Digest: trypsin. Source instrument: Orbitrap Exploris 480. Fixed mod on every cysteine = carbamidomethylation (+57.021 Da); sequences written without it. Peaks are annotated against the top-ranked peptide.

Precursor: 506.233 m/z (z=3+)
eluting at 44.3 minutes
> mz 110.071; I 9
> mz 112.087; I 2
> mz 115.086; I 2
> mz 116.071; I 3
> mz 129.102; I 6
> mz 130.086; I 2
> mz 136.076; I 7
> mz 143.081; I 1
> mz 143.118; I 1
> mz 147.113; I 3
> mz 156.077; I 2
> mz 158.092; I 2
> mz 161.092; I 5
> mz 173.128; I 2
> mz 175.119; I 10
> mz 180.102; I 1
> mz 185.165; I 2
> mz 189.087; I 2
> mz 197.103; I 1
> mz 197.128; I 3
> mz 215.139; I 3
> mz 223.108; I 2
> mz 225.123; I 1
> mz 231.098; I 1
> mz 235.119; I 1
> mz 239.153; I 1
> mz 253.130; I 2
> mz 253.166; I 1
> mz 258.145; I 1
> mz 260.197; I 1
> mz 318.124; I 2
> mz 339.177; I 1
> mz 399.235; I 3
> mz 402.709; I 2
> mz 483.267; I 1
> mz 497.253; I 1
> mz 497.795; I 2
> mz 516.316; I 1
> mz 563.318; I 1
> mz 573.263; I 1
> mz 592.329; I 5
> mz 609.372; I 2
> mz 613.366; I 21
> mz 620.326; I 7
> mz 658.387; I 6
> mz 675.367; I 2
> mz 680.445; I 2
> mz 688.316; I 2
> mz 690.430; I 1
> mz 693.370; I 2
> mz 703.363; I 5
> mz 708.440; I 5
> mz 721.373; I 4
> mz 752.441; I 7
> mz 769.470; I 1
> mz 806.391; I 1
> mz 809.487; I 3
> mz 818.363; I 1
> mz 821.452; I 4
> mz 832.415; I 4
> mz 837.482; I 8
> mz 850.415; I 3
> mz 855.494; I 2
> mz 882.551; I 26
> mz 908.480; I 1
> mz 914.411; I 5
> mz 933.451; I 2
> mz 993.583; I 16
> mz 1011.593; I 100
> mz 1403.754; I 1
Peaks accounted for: 175.119 y1, 688.316 y5, 914.411 y7, 158.092 y1-NH3, 185.165 a2, 110.071 imm H, 112.087 imm R-NH3
Rank 1: LVTCEPEHDFNR
Posterior probability: 90%
Modifications: only the fixed ones
Chemical formula: C64H97N19O22S
Bond coverage: 3 of 11
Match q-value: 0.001
Neutral mass: 1515.677 Da
Order not shown by the fragments: L1-E5, P6-E7, H8-N11
Likely also present: EIRPLVER, charge 2, m/z 506.30; its peaks: 399.235 b3, 516.316 y4, 609.372 b5, 613.366 y5, 708.440 b6, 769.470 y6, 837.482 b7, 882.551 y7